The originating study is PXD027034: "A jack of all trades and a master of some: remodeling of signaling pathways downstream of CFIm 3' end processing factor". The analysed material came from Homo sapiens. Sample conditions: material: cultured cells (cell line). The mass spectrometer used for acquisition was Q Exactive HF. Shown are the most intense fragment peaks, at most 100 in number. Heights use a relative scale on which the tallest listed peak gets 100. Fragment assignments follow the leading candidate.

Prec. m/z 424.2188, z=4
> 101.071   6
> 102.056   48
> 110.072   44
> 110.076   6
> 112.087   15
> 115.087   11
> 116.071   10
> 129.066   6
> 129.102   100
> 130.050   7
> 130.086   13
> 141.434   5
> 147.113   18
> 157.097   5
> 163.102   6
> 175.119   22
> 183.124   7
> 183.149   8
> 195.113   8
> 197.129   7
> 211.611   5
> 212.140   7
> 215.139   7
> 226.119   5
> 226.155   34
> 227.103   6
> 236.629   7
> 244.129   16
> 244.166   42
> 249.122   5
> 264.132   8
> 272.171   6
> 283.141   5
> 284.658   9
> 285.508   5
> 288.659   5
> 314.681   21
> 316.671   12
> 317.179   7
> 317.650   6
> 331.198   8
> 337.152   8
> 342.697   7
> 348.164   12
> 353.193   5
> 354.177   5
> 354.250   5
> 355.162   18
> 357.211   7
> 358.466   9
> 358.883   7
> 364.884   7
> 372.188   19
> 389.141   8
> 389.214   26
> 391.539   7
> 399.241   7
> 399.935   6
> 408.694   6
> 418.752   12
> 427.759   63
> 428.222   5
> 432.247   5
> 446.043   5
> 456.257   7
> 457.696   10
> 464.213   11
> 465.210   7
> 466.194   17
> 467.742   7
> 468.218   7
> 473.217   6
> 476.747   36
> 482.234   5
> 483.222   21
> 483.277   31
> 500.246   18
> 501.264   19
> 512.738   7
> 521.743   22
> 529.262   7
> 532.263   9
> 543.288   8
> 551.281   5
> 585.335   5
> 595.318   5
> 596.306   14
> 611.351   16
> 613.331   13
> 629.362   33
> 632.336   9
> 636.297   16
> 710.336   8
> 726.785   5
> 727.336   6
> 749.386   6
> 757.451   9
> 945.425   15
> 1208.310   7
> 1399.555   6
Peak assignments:
* 147.113 = y1 +K
* 244.166 = y2 +P
* 331.198 = y3 +S
* 432.247 = y4 +T
* 727.336 = y6 +KS(ph)
* 428.222 = y7^2 +K
* 476.747 = y8^2 +P
* 244.129 = b2 +KD
* 372.188 = b3 +Q
* 500.246 = b4 +Q
* 613.331 = b5 +L
* 129.102 = y1-18
* 130.086 = y1-17
* 226.155 = y2-18
* 157.097 = y3-18^2
* 501.264 = y5-98
* 629.362 = y6-98
* 757.451 = y7-98
* 427.759 = y8-98^2
* 467.742 = y8-18^2
* 532.263 = y9-18^2
* 226.119 = b2-18
* 227.103 = b2-17
* 354.177 = b3-18
* 355.162 = b3-17
* 482.234 = b4-18
* 483.222 = b4-17
* 595.318 = b5-18
* 596.306 = b5-17
* 585.335 = a5
* 354.250 = internal PKK
* 101.071 = immonium Q
* 102.056 = immonium E
What it could be: {"KDQQLEPKKS(ph)TSPK": "70%", "KDQQLEPKKSTS(ph)PK": "15%", "KDQQLEPKKST(ph)SPK": "10%"}
From protein: Stromal membrane-associated protein 1 (SMAP1, Q8IYB5) | Protein positions: 196-209 | Species: Homo sapiens